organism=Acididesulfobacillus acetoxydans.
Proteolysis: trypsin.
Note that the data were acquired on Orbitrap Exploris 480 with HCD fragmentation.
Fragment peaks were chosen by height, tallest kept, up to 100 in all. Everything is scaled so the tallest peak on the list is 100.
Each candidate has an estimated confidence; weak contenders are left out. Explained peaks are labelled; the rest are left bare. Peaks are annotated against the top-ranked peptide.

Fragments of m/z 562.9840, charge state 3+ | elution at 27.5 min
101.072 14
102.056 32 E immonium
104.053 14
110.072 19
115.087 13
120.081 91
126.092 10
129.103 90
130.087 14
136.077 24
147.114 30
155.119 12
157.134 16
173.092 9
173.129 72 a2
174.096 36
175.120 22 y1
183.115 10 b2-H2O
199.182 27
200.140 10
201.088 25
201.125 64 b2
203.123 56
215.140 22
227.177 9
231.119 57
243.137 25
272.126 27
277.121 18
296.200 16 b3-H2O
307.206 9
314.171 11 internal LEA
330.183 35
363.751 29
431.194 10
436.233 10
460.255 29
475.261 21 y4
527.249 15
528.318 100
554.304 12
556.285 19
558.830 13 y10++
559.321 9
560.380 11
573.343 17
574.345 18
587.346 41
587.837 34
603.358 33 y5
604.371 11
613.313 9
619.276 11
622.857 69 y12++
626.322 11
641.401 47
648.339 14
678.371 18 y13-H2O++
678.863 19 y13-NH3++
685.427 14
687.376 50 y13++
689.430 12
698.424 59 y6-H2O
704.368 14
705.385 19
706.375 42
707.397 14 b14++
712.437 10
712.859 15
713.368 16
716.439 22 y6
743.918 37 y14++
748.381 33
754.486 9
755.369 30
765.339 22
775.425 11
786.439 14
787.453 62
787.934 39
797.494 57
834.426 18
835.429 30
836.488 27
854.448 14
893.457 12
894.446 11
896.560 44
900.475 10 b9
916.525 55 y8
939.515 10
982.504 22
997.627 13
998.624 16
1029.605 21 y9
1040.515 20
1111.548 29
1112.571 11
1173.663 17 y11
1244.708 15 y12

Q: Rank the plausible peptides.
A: ISLEAGSIEAIKNSVR [0.90]

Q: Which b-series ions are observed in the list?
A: b2, b9 and b14.

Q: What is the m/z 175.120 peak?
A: m/z 175.120 is assigned as y1, that is, the last residue (R), charge 1+.

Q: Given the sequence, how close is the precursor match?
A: Theoretical m/z = 562.9843, thus error = -0.6 ppm.